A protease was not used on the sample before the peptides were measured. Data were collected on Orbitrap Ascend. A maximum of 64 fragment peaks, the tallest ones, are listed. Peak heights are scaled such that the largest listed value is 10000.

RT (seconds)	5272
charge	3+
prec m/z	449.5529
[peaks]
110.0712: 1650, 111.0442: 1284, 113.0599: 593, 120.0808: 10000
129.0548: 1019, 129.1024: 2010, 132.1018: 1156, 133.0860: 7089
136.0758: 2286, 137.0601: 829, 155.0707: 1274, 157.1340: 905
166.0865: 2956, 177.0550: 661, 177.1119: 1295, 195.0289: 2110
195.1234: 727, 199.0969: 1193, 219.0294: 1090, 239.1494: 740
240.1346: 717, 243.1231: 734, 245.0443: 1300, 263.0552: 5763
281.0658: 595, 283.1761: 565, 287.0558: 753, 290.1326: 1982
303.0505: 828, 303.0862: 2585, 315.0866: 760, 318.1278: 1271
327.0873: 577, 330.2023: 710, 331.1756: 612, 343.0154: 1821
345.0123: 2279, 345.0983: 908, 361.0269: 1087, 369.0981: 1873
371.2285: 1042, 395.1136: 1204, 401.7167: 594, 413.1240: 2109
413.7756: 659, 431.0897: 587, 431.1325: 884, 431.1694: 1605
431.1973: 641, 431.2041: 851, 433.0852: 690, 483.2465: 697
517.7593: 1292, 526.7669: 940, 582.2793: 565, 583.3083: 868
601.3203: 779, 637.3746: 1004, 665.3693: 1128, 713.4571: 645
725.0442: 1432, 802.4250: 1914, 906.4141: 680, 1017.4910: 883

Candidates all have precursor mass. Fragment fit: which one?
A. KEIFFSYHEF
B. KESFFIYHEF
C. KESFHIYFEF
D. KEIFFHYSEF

Candidate D: KEIFFHYSEF. How many b and y ions does each candidate match? 4 for A, 2 for B, 2 for C and 7 for D.

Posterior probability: 99%
Fragment annotation:
| m/z | ion |
|---|---|
| 166.0865 | y1 |
| 371.2285 | b3 |
| 665.3693 | b5 |
| 802.4250 | b6 |
| 401.7167 | b6++ |
| 483.2465 | b7++ |
| 526.7669 | b8++ |
| 240.1346 | b2-H2O |
| 177.1119 | b3-H2O++ |
| 517.7593 | b8-H2O++ |
| 582.2793 | b9-H2O++ |
| 637.3746 | a5 |
| 110.0712 | imm(H) |
| 120.0808 | imm(F) |
| 136.0758 | imm(Y) |